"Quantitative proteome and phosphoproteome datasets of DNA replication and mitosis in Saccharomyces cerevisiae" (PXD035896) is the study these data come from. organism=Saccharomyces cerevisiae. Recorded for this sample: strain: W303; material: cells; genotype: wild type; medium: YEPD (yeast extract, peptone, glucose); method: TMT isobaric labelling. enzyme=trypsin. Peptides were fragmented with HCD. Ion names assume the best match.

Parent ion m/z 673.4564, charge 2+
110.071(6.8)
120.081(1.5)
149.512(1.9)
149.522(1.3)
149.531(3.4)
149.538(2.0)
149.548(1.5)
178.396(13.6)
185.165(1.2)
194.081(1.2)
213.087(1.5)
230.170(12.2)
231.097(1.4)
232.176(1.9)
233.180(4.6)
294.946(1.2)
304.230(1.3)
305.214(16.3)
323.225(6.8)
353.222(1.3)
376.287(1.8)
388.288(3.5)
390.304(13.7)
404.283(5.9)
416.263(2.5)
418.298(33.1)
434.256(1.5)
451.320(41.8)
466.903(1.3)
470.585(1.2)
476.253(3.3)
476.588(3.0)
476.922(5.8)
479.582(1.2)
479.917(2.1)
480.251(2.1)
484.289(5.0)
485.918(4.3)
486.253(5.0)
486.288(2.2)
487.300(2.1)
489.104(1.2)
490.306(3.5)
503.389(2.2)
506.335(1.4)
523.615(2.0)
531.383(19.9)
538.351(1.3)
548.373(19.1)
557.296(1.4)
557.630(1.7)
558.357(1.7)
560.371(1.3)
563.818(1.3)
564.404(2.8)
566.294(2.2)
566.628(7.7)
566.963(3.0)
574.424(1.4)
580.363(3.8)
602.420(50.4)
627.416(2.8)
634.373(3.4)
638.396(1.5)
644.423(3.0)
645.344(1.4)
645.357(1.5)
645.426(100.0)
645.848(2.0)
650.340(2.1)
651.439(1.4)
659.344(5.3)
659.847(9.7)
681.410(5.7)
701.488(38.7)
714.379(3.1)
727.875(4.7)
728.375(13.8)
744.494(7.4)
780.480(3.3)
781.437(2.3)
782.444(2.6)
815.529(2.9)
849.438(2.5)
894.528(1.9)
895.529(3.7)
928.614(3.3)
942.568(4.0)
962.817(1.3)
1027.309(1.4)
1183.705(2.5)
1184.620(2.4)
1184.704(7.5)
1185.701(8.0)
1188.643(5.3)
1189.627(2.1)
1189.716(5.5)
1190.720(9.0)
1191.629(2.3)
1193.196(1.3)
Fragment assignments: {"305.214": "tag ion", "390.304": "a1", "418.298": "b1", "451.320": "y1", "503.389": "a2", "531.383": "b2", "548.373": "y2", "574.424": "a3", "602.420": "b3", "627.416": "y3-H2O", "645.426": "y3", "701.488": "b4", "744.494": "y4", "815.529": "y5", "928.614": "y6"}
Peptide matches:
#1 [+304.2071]-IIAVPPK[+304.2071] (prob. 99%)
PTMs: a TMTpro tag on the N-terminus and a TMTpro tag on K7
Monoisotopic mass: 1344.8990 Da
Explained intensity: 55%
Backbone bonds with an ion: 6 of 6
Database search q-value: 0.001
Protein: V-type proton ATPase subunit C (VMA5, P31412)
Protein's organism: Saccharomyces cerevisiae
Stretches of unproven order: none